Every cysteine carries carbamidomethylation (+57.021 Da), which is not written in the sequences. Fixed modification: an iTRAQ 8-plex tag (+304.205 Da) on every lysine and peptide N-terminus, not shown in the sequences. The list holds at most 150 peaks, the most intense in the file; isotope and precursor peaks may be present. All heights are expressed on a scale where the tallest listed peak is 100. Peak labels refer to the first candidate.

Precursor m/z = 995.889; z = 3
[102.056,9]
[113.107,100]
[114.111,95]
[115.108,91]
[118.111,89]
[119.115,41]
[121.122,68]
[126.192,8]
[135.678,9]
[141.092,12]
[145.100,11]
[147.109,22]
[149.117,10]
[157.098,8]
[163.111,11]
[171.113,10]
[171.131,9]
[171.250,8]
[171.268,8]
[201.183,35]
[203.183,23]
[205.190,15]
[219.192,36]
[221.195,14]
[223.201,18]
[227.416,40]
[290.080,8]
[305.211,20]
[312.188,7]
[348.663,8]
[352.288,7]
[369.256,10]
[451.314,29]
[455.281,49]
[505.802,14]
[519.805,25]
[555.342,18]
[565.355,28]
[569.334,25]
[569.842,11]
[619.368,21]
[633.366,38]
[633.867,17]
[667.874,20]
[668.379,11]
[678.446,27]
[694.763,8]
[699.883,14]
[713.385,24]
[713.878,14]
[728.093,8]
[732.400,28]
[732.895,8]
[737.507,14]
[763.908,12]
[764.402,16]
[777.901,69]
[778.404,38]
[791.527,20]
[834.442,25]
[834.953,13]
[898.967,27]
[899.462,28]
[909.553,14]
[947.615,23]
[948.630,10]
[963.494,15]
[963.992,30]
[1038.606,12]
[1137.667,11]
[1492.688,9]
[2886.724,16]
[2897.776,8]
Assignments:
y1+: 451.314
y2+: 565.355
y3+: 678.446
y4+: 791.527
y6+: 947.615
b1+: 737.507
b1++: 369.256
b3+: 909.553
b3++: 455.281
b4+: 1038.606
b4++: 519.805
b5+: 1137.667
b5++: 569.334
b6++: 633.366
b7++: 713.385
b8++: 777.901
b9++: 834.442
b10++: 898.967
b11++: 963.494
int GV: 157.098
int LG: 171.113
int CE: 290.080
imm(E): 102.056
whole tag: 305.211
reporter ion: 113.107
reporter ion: 114.111
reporter ion: 115.108
reporter ion: 118.111
reporter ion: 119.115
reporter ion: 121.122
b6++ iso1: 633.867
b8++ iso1: 778.404
b10++ iso1: 899.462
b11++ iso1: 963.992
Assignment: KGDEVQCEIEELGVIINK, almost certain
Elemental formula: C109[13C]21H221N32[15N]3O41S | Share of listed intensity explained: 67% | Cleavages seen: 15 of 17 | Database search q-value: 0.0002 | Neutral mass: 2984.645 Da

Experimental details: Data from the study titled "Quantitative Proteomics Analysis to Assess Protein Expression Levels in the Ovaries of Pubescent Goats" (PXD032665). The sample material stems from Capra hircus. Ovarian proteins extracted, trypsin digested, iTRAQ labelled and pooled; Easy-nLC 1200 C18 nano-LC (60 min gradient) coupled to Orbitrap Exploris 480, nano-ESI positive, data-dependent acquisition with HCD. Recorded for this sample: strain: Anhui white goat; material: ovary; itraq mix: prepubertal and pubertal ovaries. The proteins underwent trypsin digestion.